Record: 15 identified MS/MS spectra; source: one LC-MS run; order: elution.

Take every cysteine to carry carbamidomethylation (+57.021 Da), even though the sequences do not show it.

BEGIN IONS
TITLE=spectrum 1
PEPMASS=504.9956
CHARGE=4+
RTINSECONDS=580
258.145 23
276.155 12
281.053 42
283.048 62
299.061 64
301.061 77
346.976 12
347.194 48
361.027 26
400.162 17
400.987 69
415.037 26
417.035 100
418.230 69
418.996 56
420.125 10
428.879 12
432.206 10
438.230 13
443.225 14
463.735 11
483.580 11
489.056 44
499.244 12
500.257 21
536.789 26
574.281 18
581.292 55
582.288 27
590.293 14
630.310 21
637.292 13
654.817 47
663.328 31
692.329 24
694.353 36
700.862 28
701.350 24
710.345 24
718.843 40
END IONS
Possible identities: {"ALEAEKHNQSAEQYAAEK": "probable, 90%"}
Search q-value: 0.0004
Observed mass: 2015.953 Da
Fragment assignments: y2-H2O+ at 258.145, y2+ at 276.155, y3+ at 347.194, y4+ at 418.230, b8-H2O++ at 438.230, y5+ at 581.292, b11++ at 590.293, b12++ at 654.817, y6-NH3+ at 692.329, b13++ at 718.843

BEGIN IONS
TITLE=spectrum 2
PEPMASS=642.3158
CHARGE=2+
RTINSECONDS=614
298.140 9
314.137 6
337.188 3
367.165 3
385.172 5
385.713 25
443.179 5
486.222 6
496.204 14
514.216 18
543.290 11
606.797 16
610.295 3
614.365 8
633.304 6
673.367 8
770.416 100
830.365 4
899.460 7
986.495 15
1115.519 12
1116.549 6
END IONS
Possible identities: {"APESEPPSAATAR": "confident, 99%"}
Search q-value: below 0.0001
Observed mass: 1282.617 Da
Fragment assignments: b3+ at 298.140, int. PES at 314.137, y7++ at 337.188, b4-H2O+ at 367.165, b4+ at 385.172, y8++ at 385.713, int. PESE at 443.179, a5+ at 486.222, b5-H2O+ at 496.204, b5+ at 514.216, y12++ at 606.797, parent-H2O++ at 633.304, y7+ at 673.367, y8+ at 770.416, y9+ at 899.460, y10+ at 986.495

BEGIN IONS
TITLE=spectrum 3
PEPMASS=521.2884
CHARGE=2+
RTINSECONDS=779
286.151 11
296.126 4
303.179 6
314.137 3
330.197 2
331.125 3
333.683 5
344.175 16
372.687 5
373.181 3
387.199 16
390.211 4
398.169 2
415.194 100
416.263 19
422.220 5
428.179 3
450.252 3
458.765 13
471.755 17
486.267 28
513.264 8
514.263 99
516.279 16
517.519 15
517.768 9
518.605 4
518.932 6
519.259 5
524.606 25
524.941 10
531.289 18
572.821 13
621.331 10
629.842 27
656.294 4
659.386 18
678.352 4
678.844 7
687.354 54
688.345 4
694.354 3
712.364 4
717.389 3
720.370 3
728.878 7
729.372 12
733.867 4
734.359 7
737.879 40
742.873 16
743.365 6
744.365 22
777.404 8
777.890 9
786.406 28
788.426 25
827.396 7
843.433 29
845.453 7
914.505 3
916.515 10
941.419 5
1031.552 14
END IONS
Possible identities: {"VVVGPAEGTGR": "confident, 99%"}
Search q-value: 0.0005
Observed mass: 1040.562 Da
Fragment assignments: y7++ at 344.175, y8++ at 372.687, y4-NH3+ at 373.181, y4+ at 390.211, y9++ at 422.220, y10++ at 471.755, y5+ at 519.259, y8+ at 744.365, y9+ at 843.433

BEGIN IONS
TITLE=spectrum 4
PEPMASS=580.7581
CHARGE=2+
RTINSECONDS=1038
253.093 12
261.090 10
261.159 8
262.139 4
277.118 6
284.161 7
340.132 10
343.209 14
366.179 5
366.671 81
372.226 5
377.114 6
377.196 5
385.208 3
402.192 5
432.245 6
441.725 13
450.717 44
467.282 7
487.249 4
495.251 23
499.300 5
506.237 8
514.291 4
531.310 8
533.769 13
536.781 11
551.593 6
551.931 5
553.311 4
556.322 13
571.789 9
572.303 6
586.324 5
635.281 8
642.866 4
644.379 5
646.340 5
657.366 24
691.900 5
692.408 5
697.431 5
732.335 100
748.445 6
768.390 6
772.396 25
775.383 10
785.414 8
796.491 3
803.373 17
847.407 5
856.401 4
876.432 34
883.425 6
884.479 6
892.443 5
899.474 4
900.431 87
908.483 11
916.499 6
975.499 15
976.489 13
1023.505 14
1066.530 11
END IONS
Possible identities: {"EMPAPEEAMR": "confident, 99%"}
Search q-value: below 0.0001
Observed mass: 1159.502 Da
Fragment assignments: b2+ at 261.090, b3-H2O+ at 340.132, y6++ at 366.671, y3+ at 377.196, y7++ at 402.192, y8++ at 450.717, y4+ at 506.237, y5+ at 635.281, y6+ at 732.335, y7+ at 803.373, y8+ at 900.431
Likely co-fragmented peptide: SPVTEDVGLDK, charge 2, m/z 580.30; its peaks: y2+ at 262.139, b3+ at 284.161, b4+ at 385.208, y4+ at 432.245, y5+ at 531.310, y6+ at 646.340, y7+ at 775.383, y8+ at 876.432, y9+ at 975.499

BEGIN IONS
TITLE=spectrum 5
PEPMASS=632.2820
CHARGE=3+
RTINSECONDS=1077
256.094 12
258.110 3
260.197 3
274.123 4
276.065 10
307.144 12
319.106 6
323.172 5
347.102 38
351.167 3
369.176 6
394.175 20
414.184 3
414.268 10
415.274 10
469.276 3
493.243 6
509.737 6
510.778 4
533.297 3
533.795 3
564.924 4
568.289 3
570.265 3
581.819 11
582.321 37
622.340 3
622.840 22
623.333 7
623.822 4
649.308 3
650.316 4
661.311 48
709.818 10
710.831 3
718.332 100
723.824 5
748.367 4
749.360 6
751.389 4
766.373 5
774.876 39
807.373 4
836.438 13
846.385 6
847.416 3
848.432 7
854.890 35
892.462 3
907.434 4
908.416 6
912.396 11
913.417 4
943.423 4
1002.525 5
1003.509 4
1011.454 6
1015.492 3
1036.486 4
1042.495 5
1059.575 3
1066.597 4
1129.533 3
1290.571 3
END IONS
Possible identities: {"ADCINGPRPCNFVSCK": "confident, 99%"}
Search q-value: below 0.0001
Observed mass: 1893.824 Da
Fragment assignments: int. CI at 274.123, int. DC at 276.065, y2+ at 307.144, a3+ at 319.106, b3+ at 347.102, y3+ at 394.175, y4+ at 493.243, y14+++ at 570.265, y11++ at 661.311, y12-NH3++ at 709.818, y12++ at 718.332, y13++ at 774.876, y14++ at 854.890, y15++ at 912.396

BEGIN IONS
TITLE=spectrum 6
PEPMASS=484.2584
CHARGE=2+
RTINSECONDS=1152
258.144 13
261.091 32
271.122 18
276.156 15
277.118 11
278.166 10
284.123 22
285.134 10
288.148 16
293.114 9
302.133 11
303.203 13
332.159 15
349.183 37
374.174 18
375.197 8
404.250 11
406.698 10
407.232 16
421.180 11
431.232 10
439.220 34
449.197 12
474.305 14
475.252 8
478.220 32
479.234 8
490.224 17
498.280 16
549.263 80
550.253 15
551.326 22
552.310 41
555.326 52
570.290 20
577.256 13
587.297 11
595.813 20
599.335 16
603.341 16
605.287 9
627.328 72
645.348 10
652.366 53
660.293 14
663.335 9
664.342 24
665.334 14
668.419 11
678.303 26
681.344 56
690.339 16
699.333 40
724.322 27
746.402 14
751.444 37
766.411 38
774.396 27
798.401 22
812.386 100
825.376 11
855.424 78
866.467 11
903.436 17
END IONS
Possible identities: {"TDVTFTVGK": "probable, 90%"}
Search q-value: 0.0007
Observed mass: 966.502 Da
Fragment assignments: y3+ at 303.203, y4+ at 404.250, parent-H2O++ at 475.252, y5+ at 551.326, y6+ at 652.366, y7+ at 751.444, y8+ at 866.467

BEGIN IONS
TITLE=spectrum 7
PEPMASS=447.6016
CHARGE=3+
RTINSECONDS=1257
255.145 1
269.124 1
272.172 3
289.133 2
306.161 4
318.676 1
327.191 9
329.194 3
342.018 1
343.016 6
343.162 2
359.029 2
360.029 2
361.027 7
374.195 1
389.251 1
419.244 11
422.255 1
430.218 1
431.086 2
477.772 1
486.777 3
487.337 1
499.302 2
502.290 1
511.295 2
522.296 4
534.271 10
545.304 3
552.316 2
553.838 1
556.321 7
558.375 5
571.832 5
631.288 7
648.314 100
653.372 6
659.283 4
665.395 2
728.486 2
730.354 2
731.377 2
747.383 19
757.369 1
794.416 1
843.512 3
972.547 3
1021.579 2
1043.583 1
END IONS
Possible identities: {"VVVAEDGIAALKR": "probable, 90%"}
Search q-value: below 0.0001
Observed mass: 1339.783 Da
Fragment assignments: y8++ at 422.255, y9-H2O++ at 477.772, y9++ at 486.777, y4+ at 487.337, y10++ at 522.296, y5+ at 558.375, y11++ at 571.832, y7+ at 728.486, y8+ at 843.512, y9+ at 972.547, y10+ at 1043.583
Likely co-fragmented peptide: VKGLAHITGSGIPGNLPR, charge 4, m/z 447.51; its peaks: y2+ at 272.172, y4+ at 499.302, y5+ at 556.321, y6+ at 653.372, b11+ at 1021.579

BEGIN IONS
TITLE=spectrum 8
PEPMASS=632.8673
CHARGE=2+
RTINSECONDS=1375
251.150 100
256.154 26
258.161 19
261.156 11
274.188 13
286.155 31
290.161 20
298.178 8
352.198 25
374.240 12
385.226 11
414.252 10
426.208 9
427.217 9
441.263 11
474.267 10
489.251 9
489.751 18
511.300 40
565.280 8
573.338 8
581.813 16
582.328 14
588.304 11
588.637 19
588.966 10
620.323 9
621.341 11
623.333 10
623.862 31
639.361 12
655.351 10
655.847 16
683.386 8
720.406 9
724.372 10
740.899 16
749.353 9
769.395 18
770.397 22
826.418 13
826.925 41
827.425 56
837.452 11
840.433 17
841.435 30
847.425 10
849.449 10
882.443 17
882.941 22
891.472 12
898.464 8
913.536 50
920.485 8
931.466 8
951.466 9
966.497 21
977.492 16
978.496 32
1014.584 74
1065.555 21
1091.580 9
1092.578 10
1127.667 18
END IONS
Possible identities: {"HLTPTVLELGGK": "probable, 90%"}
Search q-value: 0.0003
Observed mass: 1263.720 Da
Fragment assignments: b2+ at 251.150, y3+ at 261.156, int. PTV at 298.178, b3+ at 352.198, y4+ at 374.240, parent-H2O++ at 623.862, y9+ at 913.536, y10+ at 1014.584, y11+ at 1127.667
Likely co-fragmented peptide: LQGDGLAFIHAGGTLHER, charge 3, m/z 631.33; its peaks: y5+ at 655.351, y7+ at 769.395, y8+ at 840.433, y9+ at 977.492

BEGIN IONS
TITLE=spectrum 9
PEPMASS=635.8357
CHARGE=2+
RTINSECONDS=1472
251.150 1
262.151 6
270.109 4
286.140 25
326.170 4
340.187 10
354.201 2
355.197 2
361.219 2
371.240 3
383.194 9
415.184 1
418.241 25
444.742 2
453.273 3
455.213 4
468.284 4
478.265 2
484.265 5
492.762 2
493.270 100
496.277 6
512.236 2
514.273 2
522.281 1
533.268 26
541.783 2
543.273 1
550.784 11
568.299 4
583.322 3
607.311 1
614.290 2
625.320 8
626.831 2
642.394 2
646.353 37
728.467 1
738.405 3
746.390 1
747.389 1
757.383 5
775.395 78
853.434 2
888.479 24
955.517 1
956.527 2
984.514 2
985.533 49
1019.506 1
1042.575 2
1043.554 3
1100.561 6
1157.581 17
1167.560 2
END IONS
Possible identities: {"LGDPIELDGVSR": "confident, 99%"}
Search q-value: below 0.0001
Observed mass: 1269.657 Da
Fragment assignments: y2+ at 262.151, int. GDP at 270.109, b3+ at 286.140, int. DPI at 326.170, int. PIE at 340.187, a4+ at 355.197, y3+ at 361.219, b4+ at 383.194, int. ELDG at 415.184, y4+ at 418.241, y8++ at 444.742, int. PIEL at 453.273, int. DPIE at 455.213, a5+ at 468.284, b5-H2O+ at 478.265, y9-H2O++ at 484.265, y9++ at 493.270, b5+ at 496.277, y5+ at 533.268, y10-H2O++ at 541.783, y10++ at 550.784, int. PIELD at 568.299, b6-H2O+ at 607.311, b6+ at 625.320, parent-H2O++ at 626.831, y6+ at 646.353, b7+ at 738.405, y7-H2O+ at 757.383, y7+ at 775.395, b8+ at 853.434, y8+ at 888.479, y9+ at 985.533, y10+ at 1100.561, y11+ at 1157.581

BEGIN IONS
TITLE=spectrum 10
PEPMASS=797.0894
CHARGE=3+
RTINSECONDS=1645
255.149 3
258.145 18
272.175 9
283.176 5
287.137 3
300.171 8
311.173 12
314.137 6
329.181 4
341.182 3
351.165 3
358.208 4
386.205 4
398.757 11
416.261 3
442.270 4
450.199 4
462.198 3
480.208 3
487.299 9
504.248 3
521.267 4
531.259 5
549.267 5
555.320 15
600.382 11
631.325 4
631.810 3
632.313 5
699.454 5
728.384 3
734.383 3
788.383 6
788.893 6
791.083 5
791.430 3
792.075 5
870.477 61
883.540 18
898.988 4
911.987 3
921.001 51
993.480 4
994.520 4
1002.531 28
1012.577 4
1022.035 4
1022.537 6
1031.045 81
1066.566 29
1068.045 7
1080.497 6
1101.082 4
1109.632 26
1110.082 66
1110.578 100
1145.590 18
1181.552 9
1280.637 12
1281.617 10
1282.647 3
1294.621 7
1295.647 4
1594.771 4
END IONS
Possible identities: {"VASAGYTPFRETPESPVIALQR": "confident, 99%"}
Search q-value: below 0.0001
Observed mass: 2388.246 Da
Fragment assignments: b3+ at 258.145, int. ASAG at 287.137, b4-H2O+ at 311.173, int. PES at 314.137, b4+ at 329.181, a5+ at 358.208, b5+ at 386.205, y7++ at 398.757, y3+ at 416.261, y8++ at 442.270, y4+ at 487.299, b6-H2O+ at 531.259, b6+ at 549.267, y10++ at 555.320, y5+ at 600.382, b12-H2O++ at 631.810, b7-H2O+ at 632.313, y6+ at 699.454, b15-H2O++ at 788.383, parent-H2O+++ at 791.083, y15++ at 870.477, y8+ at 883.540, y16-H2O++ at 911.987, y16++ at 921.001, y17++ at 1002.531, y9+ at 1012.577, y18-H2O++ at 1022.035, y18-NH3++ at 1022.537, y18++ at 1031.045, y19++ at 1066.566, y20-H2O++ at 1101.082, y10+ at 1109.632, y20++ at 1110.082, y20++ iso1 at 1110.578, y21++ at 1145.590, b12+ at 1280.637

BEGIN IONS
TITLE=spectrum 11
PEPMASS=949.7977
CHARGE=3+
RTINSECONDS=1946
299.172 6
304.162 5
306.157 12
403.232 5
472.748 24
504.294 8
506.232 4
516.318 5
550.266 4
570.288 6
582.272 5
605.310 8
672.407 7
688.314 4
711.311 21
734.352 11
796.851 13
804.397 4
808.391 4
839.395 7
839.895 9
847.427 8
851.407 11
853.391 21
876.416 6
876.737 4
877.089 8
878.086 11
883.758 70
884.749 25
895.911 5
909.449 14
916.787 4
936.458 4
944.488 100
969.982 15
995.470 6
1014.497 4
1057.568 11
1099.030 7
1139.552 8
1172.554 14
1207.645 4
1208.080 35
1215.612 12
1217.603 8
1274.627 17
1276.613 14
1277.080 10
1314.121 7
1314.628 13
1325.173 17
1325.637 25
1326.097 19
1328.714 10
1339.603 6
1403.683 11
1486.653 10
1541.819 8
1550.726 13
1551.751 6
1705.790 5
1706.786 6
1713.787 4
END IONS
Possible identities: {"VVPHAFEEPKYFEGCLPIEVMAER": "confident, 99%"}
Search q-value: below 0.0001
Observed mass: 2846.371 Da
Fragment assignments: y2+ at 304.162, int. PHA at 306.157, y8++ at 472.748, b5+ at 504.294, y4+ at 506.232, int. PHAFE at 582.272, y5+ at 605.310, int. PHAFEE at 711.311, y6+ at 734.352, y7+ at 847.427, y21+++ at 851.407, y22+++ at 883.758, b15++ at 895.911, b8+ at 909.449, y8+ at 944.488, y16++ at 969.982, y9+ at 1057.568, y18++ at 1099.030, y19++ at 1172.554, y20++ at 1208.080, y10+ at 1217.603, y11+ at 1274.627, y21++ at 1276.613, y12+ at 1403.683, y13+ at 1550.726, y14+ at 1713.787
Likely co-fragmented peptide: EVQGGVLDDEALGVIEVR, charge 2, m/z 949.50; its peaks: y3+ at 403.232, y4+ at 516.318, b6+ at 570.288, y6+ at 672.407, y12+ at 1328.714, y15+ at 1541.819

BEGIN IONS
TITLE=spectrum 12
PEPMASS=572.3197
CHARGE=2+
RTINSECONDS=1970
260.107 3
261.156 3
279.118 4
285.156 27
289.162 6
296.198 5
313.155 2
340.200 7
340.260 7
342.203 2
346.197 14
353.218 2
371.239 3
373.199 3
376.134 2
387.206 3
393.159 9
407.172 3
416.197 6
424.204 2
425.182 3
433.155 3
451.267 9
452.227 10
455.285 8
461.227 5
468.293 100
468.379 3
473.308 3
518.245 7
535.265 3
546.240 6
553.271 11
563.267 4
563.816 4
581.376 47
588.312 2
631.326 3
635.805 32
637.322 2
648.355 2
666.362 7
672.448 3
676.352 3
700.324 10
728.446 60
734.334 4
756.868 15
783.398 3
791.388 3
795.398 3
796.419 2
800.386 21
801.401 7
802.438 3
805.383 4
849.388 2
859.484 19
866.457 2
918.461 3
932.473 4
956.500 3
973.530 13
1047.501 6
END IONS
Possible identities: {"GLNMFLPPVR": "confident, 99%"}
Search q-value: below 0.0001
Observed mass: 1142.625 Da
Fragment assignments: int. MF at 279.118, b3+ at 285.156, y3+ at 371.239, int. NMF at 393.159, b4+ at 416.197, y4-NH3+ at 451.267, y4+ at 468.293, b5-NH3+ at 546.240, b5+ at 563.267, y5+ at 581.376, a6+ at 648.355, b6+ at 676.352, y6+ at 728.446, y7+ at 859.484, y8-NH3+ at 956.500, y8+ at 973.530

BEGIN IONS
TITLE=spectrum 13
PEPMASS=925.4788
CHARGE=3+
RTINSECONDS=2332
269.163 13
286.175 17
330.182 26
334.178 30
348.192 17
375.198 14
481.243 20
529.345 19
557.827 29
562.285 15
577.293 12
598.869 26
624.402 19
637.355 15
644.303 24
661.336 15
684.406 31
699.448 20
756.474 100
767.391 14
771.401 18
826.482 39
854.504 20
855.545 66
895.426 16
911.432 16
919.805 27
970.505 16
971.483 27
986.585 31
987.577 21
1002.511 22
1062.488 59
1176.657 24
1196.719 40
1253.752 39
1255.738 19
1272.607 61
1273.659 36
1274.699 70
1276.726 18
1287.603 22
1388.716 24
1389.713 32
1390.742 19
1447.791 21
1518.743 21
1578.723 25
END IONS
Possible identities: {"LEHPAENVGDPGAAYGPLMVGVAALGLR": "probable, 90%"}
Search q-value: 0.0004
Observed mass: 2773.415 Da
Fragment assignments: y5+ at 529.345, y12++ at 598.869, b13++ at 644.303, y7+ at 699.448, y8+ at 756.474, y9+ at 855.545, parent-NH3+++ at 919.805, y10+ at 986.585, b10+ at 1062.488, y12+ at 1196.719, y13+ at 1253.752, b13+ at 1287.603, b16+ at 1578.723

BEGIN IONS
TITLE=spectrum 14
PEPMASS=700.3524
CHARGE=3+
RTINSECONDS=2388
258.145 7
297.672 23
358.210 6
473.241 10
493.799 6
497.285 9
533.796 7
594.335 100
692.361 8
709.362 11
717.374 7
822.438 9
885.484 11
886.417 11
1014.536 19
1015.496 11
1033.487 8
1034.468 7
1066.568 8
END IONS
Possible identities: {"SLGLGDVEDFPFLDPPQPR": "probable, 90%"}
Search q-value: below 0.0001
Observed mass: 2098.035 Da
Fragment assignments: b3+ at 258.145, y5++ at 297.672, int. PFL at 358.210, int. PFLD at 473.241, y4+ at 497.285, y9++ at 533.796, y5+ at 594.335, y6+ at 709.362, y7+ at 822.438, b9+ at 886.417, b10+ at 1033.487, y9+ at 1066.568

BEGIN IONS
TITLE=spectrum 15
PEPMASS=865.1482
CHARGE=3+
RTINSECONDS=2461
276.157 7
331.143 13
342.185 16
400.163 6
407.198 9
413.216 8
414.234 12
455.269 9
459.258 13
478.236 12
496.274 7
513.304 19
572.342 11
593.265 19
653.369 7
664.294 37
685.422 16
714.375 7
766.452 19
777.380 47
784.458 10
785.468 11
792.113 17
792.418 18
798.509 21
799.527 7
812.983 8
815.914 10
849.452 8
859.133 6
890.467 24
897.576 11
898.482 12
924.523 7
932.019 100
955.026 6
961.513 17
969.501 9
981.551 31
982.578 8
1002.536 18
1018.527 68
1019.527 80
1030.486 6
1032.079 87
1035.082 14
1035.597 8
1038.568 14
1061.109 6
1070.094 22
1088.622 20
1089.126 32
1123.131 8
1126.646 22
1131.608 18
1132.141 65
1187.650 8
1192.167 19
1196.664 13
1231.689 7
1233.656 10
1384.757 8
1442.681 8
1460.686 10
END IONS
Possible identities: {"LPMIATLNDLKEEDLVIILSQPK": "probable, 90%"}
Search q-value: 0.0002
Observed mass: 2592.423 Da
Fragment assignments: b3+ at 342.185, b4+ at 455.269, y4+ at 459.258, y5+ at 572.342, y6+ at 685.422, y7+ at 798.509, y14++ at 812.983, y8+ at 897.576, b16++ at 898.482, b17++ at 955.026, b9+ at 969.501, y19++ at 1070.094, y20++ at 1126.646, y21++ at 1192.167, y22-H2O++ at 1231.689

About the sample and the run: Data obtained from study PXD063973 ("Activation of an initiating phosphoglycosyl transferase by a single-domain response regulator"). The sample was taken from Myxococcus xanthus DK 1622. The study asks how the phosphorylated single-domain response regulator EpsW activates exopolysaccharide biosynthesis in Myxococcus xanthus. It compares whole-cell proteomes of an epsW deletion mutant and wild type, and uses MiniTurbo proximity labelling (mTurbo-EpsW versus an sfGFP-mTurbo control) in wild type, difE and difD difG mutant backgrounds to find EpsW interaction partners. Cells grown exponentially in 1% CTT broth; whole-cell SLS lysis, trypsin digest and DIA, or biotin labelling, streptavidin pull-down and on-bead digest with DDA; nanoLC C18, Orbitrap Exploris 480, HCD. Conditions of this sample: strain: DK1622 background; material: cells. Digestion: trypsin. MS instrument: Orbitrap Exploris 480 | fragmentation: HCD.